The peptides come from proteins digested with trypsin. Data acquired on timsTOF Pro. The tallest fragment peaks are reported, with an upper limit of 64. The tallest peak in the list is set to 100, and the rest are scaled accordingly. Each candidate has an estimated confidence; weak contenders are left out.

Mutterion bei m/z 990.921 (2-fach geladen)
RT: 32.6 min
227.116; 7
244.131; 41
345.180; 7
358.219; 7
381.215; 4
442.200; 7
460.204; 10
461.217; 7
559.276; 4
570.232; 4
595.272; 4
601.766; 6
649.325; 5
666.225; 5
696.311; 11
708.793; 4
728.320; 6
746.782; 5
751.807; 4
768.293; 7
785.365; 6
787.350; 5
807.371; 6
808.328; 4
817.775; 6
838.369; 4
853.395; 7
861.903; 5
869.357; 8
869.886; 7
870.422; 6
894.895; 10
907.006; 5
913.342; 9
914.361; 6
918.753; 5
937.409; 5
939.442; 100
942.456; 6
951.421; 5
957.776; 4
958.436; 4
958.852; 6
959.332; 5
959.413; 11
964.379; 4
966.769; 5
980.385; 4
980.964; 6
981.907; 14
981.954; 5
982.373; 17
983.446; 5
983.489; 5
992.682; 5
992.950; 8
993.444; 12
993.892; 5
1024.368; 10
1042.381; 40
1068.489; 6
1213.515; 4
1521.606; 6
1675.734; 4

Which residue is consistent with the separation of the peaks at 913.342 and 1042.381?
The spacing comes out at 129.039. That corresponds to glutamate (E), residue mass 129.043.

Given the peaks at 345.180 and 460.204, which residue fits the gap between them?
The gap equals 115.024 and corresponds to aspartate (D), which has a residue mass of 115.027.

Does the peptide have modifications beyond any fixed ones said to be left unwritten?
Reportable modification: yes; cyclisation to pyroglutamate on the N-terminus, oxidation on M5 and oxidation on M6.

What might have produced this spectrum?
[Gln->pyro-Glu]-QYKDM[Oxidation]M[Oxidation]TEPGPEVDTPQ (prob. 90%)

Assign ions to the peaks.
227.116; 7 [?]
244.131; 41 [y2+]
345.180; 7 [y3+]
358.219; 7 [?]
381.215; 4 [?]
442.200; 7 [y4-H2O+]
460.204; 10 [y4+]
461.217; 7 [?]
559.276; 4 [y5+]
570.232; 4 [b9++]
595.272; 4 [internal PGPEVD]
601.766; 6 [?]
649.325; 5 [?]
666.225; 5 [?]
696.311; 11 [?]
708.793; 4 [?]
728.320; 6 [?]
746.782; 5 [?]
751.807; 4 [?]
768.293; 7 [?]
785.365; 6 [y7+]
787.350; 5 [?]
807.371; 6 [?]
808.328; 4 [?]
817.775; 6 [?]
838.369; 4 [?]
853.395; 7 [?]
861.903; 5 [?]
869.357; 8 [b15++]
869.886; 7 [?]
870.422; 6 [?]
894.895; 10 [?]
907.006; 5 [?]
913.342; 9 [b7+]
914.361; 6 [?]
918.753; 5 [?]
937.409; 5 [?]
939.442; 100 [y9+]
942.456; 6 [?]
951.421; 5 [?]
957.776; 4 [?]
958.436; 4 [?]
958.852; 6 [?]
959.332; 5 [?]
959.413; 11 [?]
964.379; 4 [?]
966.769; 5 [?]
980.385; 4 [?]
980.964; 6 [?]
981.907; 14 [p-H2O++]
981.954; 5 [?]
982.373; 17 [?]
983.446; 5 [?]
983.489; 5 [?]
992.682; 5 [?]
992.950; 8 [?]
993.444; 12 [?]
993.892; 5 [?]
1024.368; 10 [b8-H2O+]
1042.381; 40 [b8+]
1068.489; 6 [y10+]
1213.515; 4 [?]
1521.606; 6 [b13+]
1675.734; 4 [?]

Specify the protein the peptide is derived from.
Integrin subunit alpha M (ITGAM, A0AAA9TSI5), residues 1136 to 1152.